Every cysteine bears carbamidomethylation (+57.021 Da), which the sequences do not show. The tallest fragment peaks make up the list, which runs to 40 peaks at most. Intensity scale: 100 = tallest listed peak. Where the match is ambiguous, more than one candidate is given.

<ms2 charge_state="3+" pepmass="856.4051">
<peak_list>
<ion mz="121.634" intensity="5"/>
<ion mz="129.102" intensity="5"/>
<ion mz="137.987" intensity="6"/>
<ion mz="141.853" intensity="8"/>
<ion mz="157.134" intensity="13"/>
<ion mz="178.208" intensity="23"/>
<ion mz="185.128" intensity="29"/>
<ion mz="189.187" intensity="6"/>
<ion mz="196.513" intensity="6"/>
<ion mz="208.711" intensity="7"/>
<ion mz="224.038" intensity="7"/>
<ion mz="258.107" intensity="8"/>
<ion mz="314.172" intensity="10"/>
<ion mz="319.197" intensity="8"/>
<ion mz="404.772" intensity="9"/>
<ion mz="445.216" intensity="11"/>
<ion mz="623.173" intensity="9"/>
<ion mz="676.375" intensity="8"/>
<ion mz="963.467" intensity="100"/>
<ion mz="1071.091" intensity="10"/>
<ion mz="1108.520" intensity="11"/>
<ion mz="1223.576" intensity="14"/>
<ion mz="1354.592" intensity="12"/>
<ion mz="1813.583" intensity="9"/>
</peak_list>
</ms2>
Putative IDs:
* LAEMVEQVNQAMDNYDFHLATK (prob. 0.90)
Molecular formula: C111H171N29O37S2; Taxon: Trichoplusia ni
Identified fragments:
* 319.20 = y3
* 1108.52 = y9
* 1223.58 = y10
* 1354.59 = y11
* 185.13 = b2
* 314.17 = b3
* 445.22 = b4
* 129.10 = y1-H2O
* 157.13 = a2

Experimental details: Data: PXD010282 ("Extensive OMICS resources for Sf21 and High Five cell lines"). Species in the dataset: Spodoptera frugiperda and Trichoplusia ni. Sample details: strain: High Five; material: cells; extract: tryptic peptides, high pH reversed-phase prefractionated; method: MaxQuant Andromeda peak list, HCD FTMS. Proteins were digested with trypsin. Fragments with a clear isotope pattern were recalculated as singly charged ions.